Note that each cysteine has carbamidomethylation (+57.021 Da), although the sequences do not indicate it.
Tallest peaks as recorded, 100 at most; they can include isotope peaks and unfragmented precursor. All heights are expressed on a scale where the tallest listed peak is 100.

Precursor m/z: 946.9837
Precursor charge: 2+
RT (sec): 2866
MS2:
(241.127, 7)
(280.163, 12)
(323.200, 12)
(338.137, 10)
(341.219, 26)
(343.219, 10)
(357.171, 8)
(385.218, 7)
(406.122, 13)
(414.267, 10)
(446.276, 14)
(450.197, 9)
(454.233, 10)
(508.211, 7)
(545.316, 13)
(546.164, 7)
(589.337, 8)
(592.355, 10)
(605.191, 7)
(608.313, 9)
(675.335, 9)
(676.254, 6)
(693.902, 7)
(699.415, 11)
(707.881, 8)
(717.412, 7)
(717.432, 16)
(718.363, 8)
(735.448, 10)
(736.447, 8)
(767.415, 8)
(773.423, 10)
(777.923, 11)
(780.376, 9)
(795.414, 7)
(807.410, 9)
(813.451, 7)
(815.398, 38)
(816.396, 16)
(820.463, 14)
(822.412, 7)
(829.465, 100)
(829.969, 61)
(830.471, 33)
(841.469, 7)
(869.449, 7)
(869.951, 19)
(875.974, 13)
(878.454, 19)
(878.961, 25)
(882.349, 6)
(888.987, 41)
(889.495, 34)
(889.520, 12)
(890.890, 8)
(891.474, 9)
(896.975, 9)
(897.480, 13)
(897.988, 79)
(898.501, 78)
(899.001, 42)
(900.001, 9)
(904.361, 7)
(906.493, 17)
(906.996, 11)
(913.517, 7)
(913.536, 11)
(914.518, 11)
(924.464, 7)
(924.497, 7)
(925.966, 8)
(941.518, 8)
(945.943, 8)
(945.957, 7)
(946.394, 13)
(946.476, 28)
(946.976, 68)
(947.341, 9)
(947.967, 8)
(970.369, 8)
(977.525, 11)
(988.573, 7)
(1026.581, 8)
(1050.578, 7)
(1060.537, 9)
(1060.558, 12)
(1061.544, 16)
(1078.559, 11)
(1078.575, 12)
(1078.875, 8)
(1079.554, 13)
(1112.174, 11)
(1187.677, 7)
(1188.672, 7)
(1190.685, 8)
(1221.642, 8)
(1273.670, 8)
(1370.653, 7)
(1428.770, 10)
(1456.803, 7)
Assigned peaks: y3 +PPK (341.219) | y4 +S[Phospho] (508.211) | y6 +PL (718.363) | y7 +P (815.398) | y16^2+ (878.454) | b5 (608.313) | b7 +QA (807.410) | b9 +GL (977.525) | b10 +T (1078.575) | y7-H3PO4 (717.432) | y10-H3PO4 (988.573) | y12-H3PO4 (1187.677) | y16-H3PO4^2+ (829.465) | y16-H2O^2+ (869.449) | y16-NH3^2+ (869.951) | b10-H2O (1060.558) | b10-NH3 (1061.544) | parent-H3PO4^2+ (897.988) | parent^2+ (946.976) | y7 isotope (816.396) | y16-H3PO4^2+ isotope (829.969) | y16-H3PO4^2+ 2nd isotope (830.471) | y16^2+ isotope (878.961) | y12-H3PO4 isotope (1188.672)
Hits: {"HPPLYQAGLTPPLS[Phospho]PPK": "99%"}
Modified residues: phosphorylation on S14 | Chemical formula: C86H134N21O25P | Monoisotopic mass: 1891.9597 Da | Error: -3.6 ppm | Bonds covered: 8 of 16 | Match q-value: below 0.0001 | Protein's organism: Homo sapiens | Observed mass: 1891.953 Da | Stretches of unproven order: P2-Y5, Q6-A7, G8-L9, P12-L13, P15-K17

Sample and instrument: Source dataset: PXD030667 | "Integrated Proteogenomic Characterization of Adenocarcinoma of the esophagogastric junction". Sample: Homo sapiens. Tissue ground in liquid nitrogen, Triton X-100 lysis, TCA precipitation, trypsin digestion; IMAC phosphopeptide enrichment for phosphoproteome; nanoElute nanoLC on 25 cm C18 column, timsTOF Pro in PASEF mode. The digest was prepared with trypsin.